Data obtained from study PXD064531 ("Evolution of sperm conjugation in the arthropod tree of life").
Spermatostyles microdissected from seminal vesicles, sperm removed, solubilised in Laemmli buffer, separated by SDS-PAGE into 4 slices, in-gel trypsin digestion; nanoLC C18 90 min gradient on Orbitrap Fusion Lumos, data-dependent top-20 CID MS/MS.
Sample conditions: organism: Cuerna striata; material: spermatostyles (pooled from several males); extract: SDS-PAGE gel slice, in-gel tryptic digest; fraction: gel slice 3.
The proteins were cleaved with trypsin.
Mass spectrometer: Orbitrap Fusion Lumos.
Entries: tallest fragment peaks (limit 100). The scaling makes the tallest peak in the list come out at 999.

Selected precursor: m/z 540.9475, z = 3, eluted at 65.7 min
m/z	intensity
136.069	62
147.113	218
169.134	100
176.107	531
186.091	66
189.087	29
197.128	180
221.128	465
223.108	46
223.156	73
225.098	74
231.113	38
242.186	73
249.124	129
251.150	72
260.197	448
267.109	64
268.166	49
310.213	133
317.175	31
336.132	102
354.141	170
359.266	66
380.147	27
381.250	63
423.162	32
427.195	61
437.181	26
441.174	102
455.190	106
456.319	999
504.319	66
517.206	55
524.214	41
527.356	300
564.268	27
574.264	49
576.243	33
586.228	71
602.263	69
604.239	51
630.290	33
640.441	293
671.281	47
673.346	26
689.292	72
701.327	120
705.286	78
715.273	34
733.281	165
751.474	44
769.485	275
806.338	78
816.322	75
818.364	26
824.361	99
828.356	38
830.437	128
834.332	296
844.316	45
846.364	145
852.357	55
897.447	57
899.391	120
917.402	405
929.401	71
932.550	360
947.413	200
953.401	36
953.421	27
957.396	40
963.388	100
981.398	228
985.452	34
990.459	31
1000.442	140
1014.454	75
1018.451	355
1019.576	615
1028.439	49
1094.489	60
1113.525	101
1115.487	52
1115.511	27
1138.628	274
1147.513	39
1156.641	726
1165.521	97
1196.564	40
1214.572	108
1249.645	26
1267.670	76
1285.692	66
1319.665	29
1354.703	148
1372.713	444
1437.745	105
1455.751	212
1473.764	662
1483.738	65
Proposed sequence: FTSEHSYELAPVLK
Confidence: confident, 99%
Modified residues: none
Calculated monoisotopic mass: 1619.8195 Da
Precursor error: +0.7 ppm
Matched intensity: 66%
Bond coverage: 13 of 13
Measured neutral mass: 1619.821 Da
Peak assignments:
147.113  y1
260.197  y2
359.266  y3
456.319  y4
527.356  y5
640.441  y6
769.485  y7
932.550  y8
1019.576  y9
1156.641  y10
1285.692  y11
1372.713  y12
1473.764  y13
249.124  b2
602.263  b5
689.292  b6
852.357  b7
981.398  b8
1094.489  b9
1165.521  b10
242.186  y2-H2O
751.474  y7-H2O
1138.628  y10-H2O
1267.670  y11-H2O
1354.703  y12-H2O
1455.751  y13-H2O
231.113  b2-H2O
671.281  b6-H2O
963.388  b8-H2O
1147.513  b10-H2O
574.264  b10-H2O++
221.128  a2
824.361  a7
953.401  a8
169.134  int(PV-CO)
189.087  int(TS)
197.128  int(PV)
225.098  int(HS)
267.109  int(EH)
268.166  int(APV)
310.213  int(PVL)
336.132  int(SEH-H2O)
354.141  int(SEH)
380.147  int(SYE)
381.250  int(LAPV)
441.174  int(SEHS)
455.190  int(TSEH)
517.206  int(EHSY)